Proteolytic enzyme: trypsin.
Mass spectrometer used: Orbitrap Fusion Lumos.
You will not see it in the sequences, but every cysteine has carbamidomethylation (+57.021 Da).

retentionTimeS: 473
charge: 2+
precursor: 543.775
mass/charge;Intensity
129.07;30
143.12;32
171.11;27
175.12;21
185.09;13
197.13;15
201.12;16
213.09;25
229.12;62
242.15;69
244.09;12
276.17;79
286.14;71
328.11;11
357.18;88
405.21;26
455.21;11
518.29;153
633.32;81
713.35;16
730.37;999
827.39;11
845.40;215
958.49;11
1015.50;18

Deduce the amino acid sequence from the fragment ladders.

The precursor at m/z 543.775, charge 2+, has a neutral mass of 1085.535 Da.

We read the y series from the C-terminus, starting from water plus a proton (19.018):
y1 175.12: +156.10 = R
y2 276.17: +101.05 = T
y3 405.21: +129.04 = E
y4 518.29: +113.08 = L/I
y5 633.32: +115.03 = D
y6 730.37: +97.05 = P
y7 845.40: +115.03 = D
y8 958.49: +113.09 = L/I
y9 1015.50: +57.01 = G
From: last y ion; to: whole peptide (MH+); difference: 71.04 = A

b-ion ladder, read starting at the N-terminus, from a single proton (1.007):
b 129.07: +128.06 = a mass that would fit Q, or A + G
b 242.15: +113.08 = L/I
b 357.18: +115.03 = D

Answer: the peptide is AGLDPDLETR, with calculated mass 1085.535 Da. Note that the steps do not separate L from I.

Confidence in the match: 99%
What each peak is:
* 129.07 = b2
* 143.12 = GL-CO internal
* 171.11 = GL internal
* 175.12 = y1
* 185.09 = DP-CO internal
* 201.12 = LD-CO internal
* 213.09 = DP internal
* 229.12 = LD internal
* 242.15 = b3
* 276.17 = y2
* 286.14 = GLD internal
* 328.11 = DPD internal
* 357.18 = b4
* 405.21 = y3
* 455.21 = PDLE internal
* 518.29 = y4
* 633.32 = y5
* 713.35 = y6-NH3
* 730.37 = y6
* 827.39 = y7-H2O
* 845.40 = y7
* 958.49 = y8
* 1015.50 = y9